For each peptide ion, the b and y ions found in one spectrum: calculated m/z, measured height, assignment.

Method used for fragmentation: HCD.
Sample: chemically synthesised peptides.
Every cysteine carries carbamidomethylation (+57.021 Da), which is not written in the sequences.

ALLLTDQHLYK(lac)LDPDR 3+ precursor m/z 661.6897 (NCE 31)
175.12 38 y(1)
185.13 75 b(2)
290.15 1 y(2)
298.21 30 b(3)
308.16 2 y(5)^2
387.20 100 y(3)
408.22 1 y(6)^2
411.30 2 b(4)
446.75 1 b(8)^2
502.23 13 y(4)
512.34 1 b(5)
546.29 2 y(8)^2
614.82 3 y(9)^2
615.31 23 y(5)
627.37 1 b(6)
678.85 7 y(10)^2
736.36 5 y(11)^2
786.89 36 y(12)^2
815.43 14 y(6)
843.43 28 y(13)^2
899.97 21 y(14)^2
956.51 2 y(15)^2
978.49 25 y(7)
1091.57 16 y(8)
1168.64 3 b(10)
1228.63 7 y(9)
1356.69 3 y(10)
1368.75 1 b(11)
1572.77 1 y(12)

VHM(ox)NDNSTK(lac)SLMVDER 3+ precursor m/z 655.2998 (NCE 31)
175.12 96 y(1)
237.13 23 b(2)
249.61 5 b(4)^2
304.16 100 y(2)
307.12 4 b(5)^2
325.15 11 y(5)^2
364.15 8 b(6)^2
384.17 13 b(3)
407.66 1 b(7)^2
419.19 35 y(3)
518.26 59 y(4)
525.27 29 y(8)^2
575.79 1 y(9)^2
613.24 14 b(5)
619.31 4 y(10)^2
649.30 81 y(5)
658.30 1 b(11)^2
727.28 15 b(6)
733.84 1 y(12)^2
762.38 41 y(6)
814.31 22 b(7)
849.41 98 y(7)
915.36 12 b(8)
1049.53 43 y(8)
1150.58 2 y(9)
1202.51 6 b(10)

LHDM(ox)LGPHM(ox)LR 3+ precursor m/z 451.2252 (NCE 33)
175.12 30 y(1)
251.15 100 b(2)
257.11 7 b(4)^2
286.65 14 y(4)^2
288.20 25 y(2)
335.18 30 y(5)^2
363.69 30 y(6)^2
366.18 22 b(3)
390.69 4 b(7)^2
420.23 22 y(7)^2
435.24 31 y(3)
459.22 3 b(8)^2
493.75 4 y(8)^2
513.21 24 b(4)
551.26 18 y(9)^2
572.30 25 y(4)
619.79 10 y(10)^2
669.35 35 y(5)
683.32 9 b(6)
726.37 45 y(6)
839.46 15 y(7)
986.49 3 y(8)

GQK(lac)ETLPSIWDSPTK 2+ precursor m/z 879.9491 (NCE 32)
147.11 11 y(1)
186.09 27 b(2)
248.16 2 y(2)
345.21 16 y(3)
386.20 38 b(3)
432.25 21 y(4)
515.25 7 b(4)
547.27 7 y(5)
572.31 1 y(10)^2
616.29 6 b(5)
729.38 6 b(6)
733.35 24 y(6)
846.44 5 y(7)
851.44 1 y(14)^2
933.47 7 y(8)
1026.55 1 b(9)
1030.52 100 y(9)
1143.60 14 y(10)
1244.65 25 y(11)
1327.65 1 b(11)
1373.69 17 y(12)
1573.81 2 y(13)

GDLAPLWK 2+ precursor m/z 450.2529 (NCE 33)
147.11 17 y(1)
173.06 20 b(2)
272.17 19 y(4)^2
286.14 35 b(3)
333.19 90 y(2)
357.18 2 b(4)
446.28 16 y(3)
543.33 100 y(4)
614.37 46 y(5)
727.45 11 y(6)